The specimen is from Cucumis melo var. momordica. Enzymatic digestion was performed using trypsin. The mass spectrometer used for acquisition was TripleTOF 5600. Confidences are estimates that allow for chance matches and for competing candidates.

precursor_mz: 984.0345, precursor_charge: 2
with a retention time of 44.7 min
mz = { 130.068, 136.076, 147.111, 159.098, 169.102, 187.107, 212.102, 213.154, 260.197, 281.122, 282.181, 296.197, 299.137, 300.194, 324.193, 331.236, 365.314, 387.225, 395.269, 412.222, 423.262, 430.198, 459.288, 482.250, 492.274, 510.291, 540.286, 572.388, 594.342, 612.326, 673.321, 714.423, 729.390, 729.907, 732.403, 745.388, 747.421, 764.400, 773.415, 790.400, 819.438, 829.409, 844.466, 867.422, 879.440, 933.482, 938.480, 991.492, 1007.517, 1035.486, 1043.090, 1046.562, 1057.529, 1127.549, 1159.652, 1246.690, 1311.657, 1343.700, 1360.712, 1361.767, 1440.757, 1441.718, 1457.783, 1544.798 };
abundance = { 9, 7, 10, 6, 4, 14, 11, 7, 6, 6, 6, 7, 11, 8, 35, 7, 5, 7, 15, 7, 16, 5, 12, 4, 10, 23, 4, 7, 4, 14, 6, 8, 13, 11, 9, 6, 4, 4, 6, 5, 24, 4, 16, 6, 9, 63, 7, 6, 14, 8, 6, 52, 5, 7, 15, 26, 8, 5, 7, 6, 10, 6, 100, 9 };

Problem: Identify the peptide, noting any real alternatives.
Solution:
- (pyro)-QVIVSPNSLINSC(cam)LQAIK (prob. 0.99)

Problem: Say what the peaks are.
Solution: y1 147.111 | VS internal 187.107 | PN internal 212.102 | y2 260.197 | SPN-H2O internal 281.122 | IVS-H2O internal 282.181 | a3 296.197 | SPN internal 299.137 | IVS internal 300.194 | b3 324.193 | y3 331.236 | PNSL internal 412.222 | b4 423.262 | y4 459.288 | b5-H2O 492.274 | b5 510.291 | y13++ 729.390 | y6 732.403 | y14-NH3++ 764.400 | b8-H2O 790.400 | y7 819.438 | y8 933.482 | y9 1046.562 | y10 1159.652 | y11 1246.690 | y12-NH3 1343.700 | y12 1360.712 | y13-NH3 1440.757 | y13 1457.783 | y14 1544.798

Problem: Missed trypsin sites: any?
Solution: The peptide contains none.

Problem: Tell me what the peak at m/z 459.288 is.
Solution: m/z 459.288 represents y4, namely the last 4 residues (QAIK), charge 1+.

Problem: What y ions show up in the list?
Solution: y1, y2, y3, y4, y6, y7, y8, y9, y10, y11, y12, y13 and y14.